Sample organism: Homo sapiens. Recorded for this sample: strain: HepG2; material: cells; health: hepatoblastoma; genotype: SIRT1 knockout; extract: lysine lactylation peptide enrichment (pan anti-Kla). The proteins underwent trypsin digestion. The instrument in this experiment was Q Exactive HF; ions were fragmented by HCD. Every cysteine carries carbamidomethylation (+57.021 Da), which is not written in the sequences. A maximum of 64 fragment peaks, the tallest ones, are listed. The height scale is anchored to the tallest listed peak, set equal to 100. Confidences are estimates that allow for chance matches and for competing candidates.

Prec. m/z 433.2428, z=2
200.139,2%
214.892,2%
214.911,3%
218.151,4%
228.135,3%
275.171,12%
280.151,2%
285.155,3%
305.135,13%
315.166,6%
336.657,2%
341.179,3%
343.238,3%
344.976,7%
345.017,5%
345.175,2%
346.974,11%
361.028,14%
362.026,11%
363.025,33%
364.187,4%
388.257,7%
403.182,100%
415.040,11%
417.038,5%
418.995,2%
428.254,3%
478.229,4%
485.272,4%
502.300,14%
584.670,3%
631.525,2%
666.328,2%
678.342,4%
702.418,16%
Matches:
#1 YK(lac)NIGAK [likely, 75%]
Measured neutral mass: 864.471 Da
What each peak is:
218.151 y2 +AK
275.171 y3 +G
388.257 y4 +I
502.300 y5 +N
702.418 y6 +K(lac)
364.187 b2 +YK(lac)
478.229 b3 +N
200.139 y2-H2O
485.272 y5-NH3
285.155 int(NIG)
428.254 int(K(lac)NI)